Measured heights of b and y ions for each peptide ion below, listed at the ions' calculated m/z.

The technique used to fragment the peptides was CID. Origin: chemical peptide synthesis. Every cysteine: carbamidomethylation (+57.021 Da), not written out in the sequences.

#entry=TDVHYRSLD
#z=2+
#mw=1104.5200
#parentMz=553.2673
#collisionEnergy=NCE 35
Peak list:
(217.08,30) = b2
(247.13,10) = y2
(316.15,20) = b3
(386.69,40) = b6++
(395.70,490) = y6++
(430.21,140) = b7++
(445.23,1000) = y7++
(453.21,120) = b4
(486.75,390) = b8++
(490.26,150) = y4
(502.74,120) = y8++
(616.27,50) = b5
(653.33,570) = y5
(772.37,60) = b6
(790.38,270) = y6
(859.41,60) = b7
(889.45,60) = y7
(972.49,20) = b8
END

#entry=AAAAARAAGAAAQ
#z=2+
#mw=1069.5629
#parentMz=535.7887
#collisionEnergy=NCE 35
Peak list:
(214.12,30) = b3
(218.11,170) = y2
(256.65,30) = b6++
(285.16,60) = b4
(289.15,360) = y3
(356.19,80) = b5
(360.19,100) = y4
(391.72,140) = b10++
(417.21,470) = y5
(427.24,340) = b11++
(429.23,30) = y10++
(462.75,70) = b12++
(464.75,90) = y11++
(488.25,150) = y6
(500.27,140) = y12++
(512.29,150) = b6
(559.28,60) = y7
(583.33,130) = b7
(654.37,940) = b8
(711.39,270) = b9
(715.38,80) = y8
(782.43,1000) = b10
(786.42,100) = y9
(853.46,610) = b11
(857.46,40) = y10
(928.50,20) = y11
END

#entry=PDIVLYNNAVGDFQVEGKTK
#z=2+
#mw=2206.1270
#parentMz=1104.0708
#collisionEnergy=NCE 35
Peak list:
(326.17,69) = b3
(425.24,172) = b4
(433.28,172) = y4
(538.32,207) = b5
(562.32,172) = y5
(604.32,34) = y11++
(639.84,69) = y12++
(661.39,241) = y6
(701.39,241) = b6
(753.88,34) = y14++
(789.45,69) = y7
(815.43,69) = b7
(835.41,207) = y15++
(891.95,345) = y16++
(929.47,207) = b8
(936.51,1000) = y8
(941.49,310) = y17++
(980.49,172) = b18++
(998.03,759) = y18++
(1000.51,310) = b9
(1031.02,517) = b19++
(1051.54,276) = y9
(1055.54,517) = y19++
(1108.56,241) = y10
(1207.63,655) = y11
(1271.63,414) = b12
(1278.67,345) = y12
(1392.71,483) = y13
(1418.70,103) = b13
(1506.75,689) = y14
(1546.75,103) = b14
(1645.82,207) = b15
(1669.82,828) = y15
(1774.86,310) = b16
(1782.90,345) = y16
(1831.89,34) = b17
(1881.97,34) = y17
(1959.98,69) = b18
END

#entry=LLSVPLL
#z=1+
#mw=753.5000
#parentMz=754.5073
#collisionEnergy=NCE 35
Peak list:
(227.18,30) = b2
(245.19,10) = y2
(314.21,20) = b3
(342.24,1000) = y3
(413.28,60) = b4
(441.31,60) = y4
(510.33,90) = b5
(528.34,60) = y5
(623.41,280) = b6
(641.42,120) = y6
END

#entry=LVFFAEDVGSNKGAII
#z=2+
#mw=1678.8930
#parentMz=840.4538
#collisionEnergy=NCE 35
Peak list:
(245.19,16) = y2
(501.34,16) = y5
(578.33,16) = b5
(615.38,16) = y6
(654.34,16) = b12++
(682.85,48) = b13++
(702.41,81) = y7
(707.38,48) = b6
(718.36,661) = b14++
(734.38,16) = y14++
(759.44,113) = y8
(774.91,1000) = b15++
(783.91,48) = y15++
(822.40,81) = b7
(858.50,32) = y9
(921.47,97) = b8
(973.53,32) = y10
(978.49,48) = b9
(1102.57,16) = y11
(1173.61,16) = y12
(1307.66,32) = b12
(1435.72,290) = b14
END

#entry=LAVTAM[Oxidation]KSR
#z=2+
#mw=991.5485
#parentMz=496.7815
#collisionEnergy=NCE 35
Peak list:
(175.12,30) = y1
(185.13,170) = b2
(262.15,100) = y2
(284.20,60) = b3
(304.66,20) = y5++
(355.19,250) = y6++
(385.24,60) = b4
(390.25,70) = y3
(404.72,1000) = y7++
(440.24,420) = y8++
(456.28,110) = b5
(537.28,130) = y4
(603.32,20) = b6
(608.32,260) = y5
(709.37,570) = y6
(731.41,40) = b7
(808.43,220) = y7
(818.44,30) = b8
(879.47,20) = y8
END

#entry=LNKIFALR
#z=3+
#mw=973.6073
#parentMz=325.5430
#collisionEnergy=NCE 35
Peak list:
(175.12,40) = y1
(180.12,40) = y3++
(228.13,60) = b2
(235.16,20) = b4++
(253.66,140) = y4++
(288.20,190) = y2
(308.69,70) = b5++
(344.21,30) = b6++
(356.23,60) = b3
(359.24,380) = y3
(374.25,330) = y6++
(400.76,20) = b7++
(431.27,1000) = y7++
(469.31,50) = b4
(506.31,160) = y4
(619.39,50) = y5
END

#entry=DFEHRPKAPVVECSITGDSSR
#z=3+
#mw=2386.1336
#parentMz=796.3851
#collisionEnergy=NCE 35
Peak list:
(261.12,11) = y5++
(262.15,11) = y2
(263.10,34) = b2
(311.64,34) = y6++
(343.16,34) = b5++
(349.18,287) = y3
(368.19,23) = y7++
(391.68,23) = b6++
(392.15,23) = b3
(411.70,11) = y8++
(455.73,57) = b7++
(464.21,69) = y4
(491.72,92) = y9++
(521.23,460) = y5
(529.20,92) = b4
(539.78,57) = b9++
(556.24,34) = y10++
(589.31,391) = b10++
(605.77,80) = y11++
(622.28,1000) = y6
(638.84,667) = b11++
(655.31,46) = y12++
(685.31,414) = b5
(703.36,897) = b12++
(735.36,448) = y7
(739.35,230) = y14++
(782.36,115) = b6
(783.38,425) = b13++
(803.40,34) = y15++
(822.40,563) = y8
(826.90,287) = b14++
(851.93,264) = y16++
(883.44,678) = b15++
(910.45,195) = b7
(929.98,184) = y17++
(933.96,184) = b16++
(962.47,1000) = b17++
(981.49,276) = b8
(982.43,851) = y9
(998.51,207) = y18++
(1019.99,310) = b18++
(1063.50,402) = b19++
(1078.54,80) = b9
(1107.02,23) = b20++
(1111.47,644) = y10
(1136.56,34) = y20++
(1177.61,103) = b10
(1210.54,379) = y11
(1276.68,80) = b11
(1309.61,34) = y12
(1405.72,46) = b12
(1406.66,126) = y13
(1477.70,23) = y14
END

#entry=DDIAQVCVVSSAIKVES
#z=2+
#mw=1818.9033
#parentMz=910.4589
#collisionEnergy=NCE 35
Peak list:
(334.16,20) = y3
(344.15,20) = b3
(410.72,10) = y8++
(415.18,40) = b4
(462.26,110) = y4
(543.24,30) = b5
(575.34,50) = y5
(589.81,10) = y11++
(642.31,90) = b6
(646.38,40) = y6
(703.37,30) = y13++
(733.41,50) = y7
(738.89,40) = y14++
(743.88,100) = b14++
(793.42,140) = b15++
(795.43,60) = y15++
(802.34,90) = b7
(820.44,140) = y8
(852.95,140) = y16++
(857.94,1000) = b16++
(901.41,310) = b8
(919.51,20) = y9
(1000.48,150) = b9
(1018.58,40) = y10
(1087.51,70) = b10
(1174.54,50) = b11
(1178.61,90) = y11
(1245.58,60) = b12
(1277.68,40) = y12
(1358.66,230) = b13
(1405.74,20) = y13
(1486.76,30) = b14
(1585.83,80) = b15
END

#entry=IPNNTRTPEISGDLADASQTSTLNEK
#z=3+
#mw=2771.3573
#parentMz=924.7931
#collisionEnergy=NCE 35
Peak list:
(390.20,177) = y3
(503.28,118) = y4
(512.26,118) = b9++
(568.81,118) = b10++
(604.33,235) = y5
(689.35,177) = y13++
(691.36,353) = y6
(696.38,59) = b6
(698.35,824) = b13++
(746.86,177) = y14++
(754.89,294) = b14++
(775.37,59) = y15++
(790.41,294) = b15++
(792.41,706) = y7
(797.43,177) = b7
(818.89,118) = y16++
(847.92,941) = b16++
(875.43,118) = y17++
(883.44,647) = b17++
(894.48,177) = b8
(988.48,59) = y19++
(990.98,294) = b19++
(1007.50,824) = y9
(1023.52,294) = b9
(1041.51,235) = b20++
(1078.54,588) = y10
(1085.02,118) = b21++
(1135.55,118) = b22++
(1136.61,177) = b10
(1167.57,118) = y22++
(1192.09,353) = b23++
(1193.56,1000) = y11
(1223.64,59) = b11
(1249.11,118) = b24++
(1264.60,529) = y12
(1281.62,177) = y24++
(1313.63,294) = b25++
(1377.69,118) = y13
(1395.69,118) = b13
(1636.77,59) = y16
END

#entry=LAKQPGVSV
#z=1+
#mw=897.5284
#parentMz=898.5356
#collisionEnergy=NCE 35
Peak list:
(313.22,50) = b3
(441.28,540) = b4
(458.26,1000) = y5
(586.32,150) = y6
(595.36,20) = b6
(694.42,510) = b7
(714.41,250) = y7
(781.46,220) = b8
(785.45,20) = y8
END

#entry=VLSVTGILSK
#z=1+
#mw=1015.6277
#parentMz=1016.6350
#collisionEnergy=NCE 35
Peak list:
(300.19,17) = b3
(347.23,207) = y3
(399.26,34) = b4
(460.31,207) = y4
(500.31,34) = b5
(517.33,586) = y5
(557.33,207) = b6
(618.38,1000) = y6
(670.41,379) = b7
(717.45,310) = y7
(783.50,172) = b8
(804.48,914) = y8
(870.53,138) = b9
(917.57,103) = y9
END

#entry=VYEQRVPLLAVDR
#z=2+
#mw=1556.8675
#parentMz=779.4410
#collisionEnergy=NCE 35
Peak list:
(263.14,20) = b2
(290.15,10) = y2
(389.21,30) = y3
(392.18,20) = b3
(460.25,50) = y4
(493.28,10) = b8++
(520.24,40) = b4
(549.82,10) = b9++
(573.34,50) = y5
(583.85,1000) = y10++
(585.34,40) = b10++
(648.38,60) = y11++
(676.34,210) = b5
(686.42,30) = y6
(729.91,70) = y12++
(783.47,160) = y7
(882.54,280) = y8
(985.55,60) = b8
(1098.63,90) = b9
(1169.67,110) = b10
(1268.74,50) = b11
(1383.76,570) = b12
END